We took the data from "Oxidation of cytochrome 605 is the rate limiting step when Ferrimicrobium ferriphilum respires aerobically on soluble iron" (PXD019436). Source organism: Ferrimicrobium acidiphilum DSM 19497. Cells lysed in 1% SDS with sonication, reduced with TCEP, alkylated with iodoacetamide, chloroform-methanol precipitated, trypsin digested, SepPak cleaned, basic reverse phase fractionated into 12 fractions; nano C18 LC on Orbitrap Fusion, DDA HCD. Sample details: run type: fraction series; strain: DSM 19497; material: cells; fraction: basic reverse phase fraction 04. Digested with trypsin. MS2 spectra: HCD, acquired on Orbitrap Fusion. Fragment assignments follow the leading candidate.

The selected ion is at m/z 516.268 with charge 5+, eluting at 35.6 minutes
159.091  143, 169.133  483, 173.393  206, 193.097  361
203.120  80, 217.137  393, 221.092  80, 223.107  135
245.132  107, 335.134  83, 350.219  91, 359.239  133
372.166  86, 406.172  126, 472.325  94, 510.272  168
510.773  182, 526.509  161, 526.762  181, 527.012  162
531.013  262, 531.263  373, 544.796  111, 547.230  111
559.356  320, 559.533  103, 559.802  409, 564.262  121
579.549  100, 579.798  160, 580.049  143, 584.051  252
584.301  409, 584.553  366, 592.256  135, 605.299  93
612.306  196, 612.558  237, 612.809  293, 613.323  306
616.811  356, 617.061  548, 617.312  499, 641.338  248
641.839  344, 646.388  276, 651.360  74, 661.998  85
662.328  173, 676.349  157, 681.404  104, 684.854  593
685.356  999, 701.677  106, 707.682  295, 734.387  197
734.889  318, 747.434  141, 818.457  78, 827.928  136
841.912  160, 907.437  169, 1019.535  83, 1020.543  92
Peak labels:
217.137 → a2
245.132 → b2
359.239 → y3
472.325 → y4
544.796 → y10^2
559.356 → y5
605.299 → y16^3
613.323 → y11^2
646.388 → y6
651.360 → b6
661.998 → y18^3
662.328 → y18^3+i
707.682 → y19^3
747.434 → y7
841.912 → y15^2
907.437 → y16^2
Rank 1: LMVIHGLMDENVHFGHTSSLIAR
P(correct): 99%
Modified residues: none | Share of listed intensity explained: 21% | Backbone bonds with an ion: 13 of 22 | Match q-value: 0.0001 | Measured neutral mass: 2576.304 Da | Stretches of unproven order: L1-M2, V3-I4, D9-V12, F14-H16, I21-R23
Probable second peptide in the scan: GYNAWVSYVNSHGGLLGHK, charge 4, m/z 515.51; its peaks: b2 221.092, b3 335.134, b4 406.172, y7 681.404, y8 818.457, y10 1019.535